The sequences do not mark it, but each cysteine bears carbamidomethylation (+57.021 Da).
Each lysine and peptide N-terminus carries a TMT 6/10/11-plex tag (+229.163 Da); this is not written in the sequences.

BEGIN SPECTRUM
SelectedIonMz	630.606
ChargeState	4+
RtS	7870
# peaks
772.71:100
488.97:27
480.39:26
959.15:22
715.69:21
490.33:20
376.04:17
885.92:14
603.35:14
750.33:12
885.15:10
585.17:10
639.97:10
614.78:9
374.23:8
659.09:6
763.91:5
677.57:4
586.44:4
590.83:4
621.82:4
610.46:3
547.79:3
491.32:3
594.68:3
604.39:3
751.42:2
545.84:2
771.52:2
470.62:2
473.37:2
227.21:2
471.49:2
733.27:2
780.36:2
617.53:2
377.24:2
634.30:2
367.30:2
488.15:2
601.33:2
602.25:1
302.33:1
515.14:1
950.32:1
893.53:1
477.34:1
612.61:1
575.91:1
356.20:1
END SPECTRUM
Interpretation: MQLKPMEINPEM[Oxidation]LNK
Confidence in the match: 0.65
Lower-ranked matches: M[Oxidation]QLKPMEINPEMLNK [0.35]
Positional isomers that this scan does not fully resolve.
From protein: Ubiquitin carboxyl-terminal hydrolase isozyme L1 (UCHL1, P09936)
Position in protein: 1-15
Organism: Homo sapiens
Neutral mass: 2518.395 Da
Peak assignments (first sequence):
ion	m/z
y1	376.04
y1 13C	377.24
b4++	480.39
b2 or y6++	488.97
y2	490.33
y2 13C	491.32
y7++	545.84
b3-NH3 or y3-H2O	585.17
y3	603.35
y3 13C	604.39
y12+++	639.97
b7++	659.09
b8++	715.69
y4	750.33
y4 13C	751.42
b9++	772.71
b11++	885.92

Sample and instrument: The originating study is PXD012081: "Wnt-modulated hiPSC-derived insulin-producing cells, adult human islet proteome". The sample comes from Homo sapiens. Conditions of this sample: run type: fraction series; material: hiPSC-derived pancreatic endocrine cells and adult pancreatic islets (mixed in TMT pool); extract: basic pH reversed-phase peptide fraction. The digestion used trypsin. Instrument: Orbitrap Fusion, CID. Low-resolution MS/MS; allow 0.5 m/z on fragment masses.